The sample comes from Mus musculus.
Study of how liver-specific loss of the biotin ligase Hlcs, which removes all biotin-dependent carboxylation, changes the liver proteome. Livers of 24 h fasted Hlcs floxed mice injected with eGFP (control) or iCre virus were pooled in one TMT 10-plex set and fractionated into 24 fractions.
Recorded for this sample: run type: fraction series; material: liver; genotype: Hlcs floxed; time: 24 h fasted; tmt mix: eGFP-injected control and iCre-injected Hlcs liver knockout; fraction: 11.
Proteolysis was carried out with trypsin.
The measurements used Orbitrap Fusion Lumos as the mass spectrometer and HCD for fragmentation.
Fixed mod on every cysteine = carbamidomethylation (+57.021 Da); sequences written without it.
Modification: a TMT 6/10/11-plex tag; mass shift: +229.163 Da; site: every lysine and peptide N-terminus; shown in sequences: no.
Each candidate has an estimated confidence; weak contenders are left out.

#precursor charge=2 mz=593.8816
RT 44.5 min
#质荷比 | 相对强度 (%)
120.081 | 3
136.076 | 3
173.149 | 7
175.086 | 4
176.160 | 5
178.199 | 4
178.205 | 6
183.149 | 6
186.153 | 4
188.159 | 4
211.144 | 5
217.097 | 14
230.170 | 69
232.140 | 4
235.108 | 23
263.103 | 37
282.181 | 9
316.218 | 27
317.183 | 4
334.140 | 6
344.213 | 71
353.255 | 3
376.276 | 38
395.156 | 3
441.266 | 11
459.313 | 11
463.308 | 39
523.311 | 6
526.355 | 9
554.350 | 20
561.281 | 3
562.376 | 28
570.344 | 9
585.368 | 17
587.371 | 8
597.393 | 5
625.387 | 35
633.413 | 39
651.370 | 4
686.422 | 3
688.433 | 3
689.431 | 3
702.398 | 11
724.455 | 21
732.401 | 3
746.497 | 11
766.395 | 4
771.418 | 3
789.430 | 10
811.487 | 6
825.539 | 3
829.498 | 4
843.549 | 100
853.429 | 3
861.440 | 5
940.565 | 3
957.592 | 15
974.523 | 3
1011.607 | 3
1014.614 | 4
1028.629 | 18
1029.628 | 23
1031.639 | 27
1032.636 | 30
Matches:
#1 NPLAVSK (confidence 0.99)
PTMs: only the fixed ones
Formula: C48[13C]8H97N11[15N]2O14
Monoisotopic mass: 1185.7487 Da
Precursor error: -0.0 ppm
Explained intensity: 62%
Cleavages seen: 6 of 6
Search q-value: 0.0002
From protein: 2-Hydroxyacid oxidase 1 (Hao1, Q9WU19)
Species: Mus musculus
Observed mass: 1185.749 Da
Ions assigned:
m/z 843.549: y6
m/z 344.213: b1
m/z 230.170: cleaved tag
m/z 463.308: y2
m/z 633.413: y4
m/z 376.276: y1
m/z 625.387: b4
m/z 562.376: y3
m/z 316.218: a1
m/z 724.455: b5
m/z 554.350: b3
m/z 585.368: precursor-NH3(2+)
m/z 441.266: b2
m/z 746.497: y5
m/z 282.181: int(PLA)
m/z 526.355: a3
m/z 811.487: b6
m/z 183.149: int(PL-CO)
m/z 211.144: int(PL)
m/z 597.393: a4
m/z 825.539: y6-H2O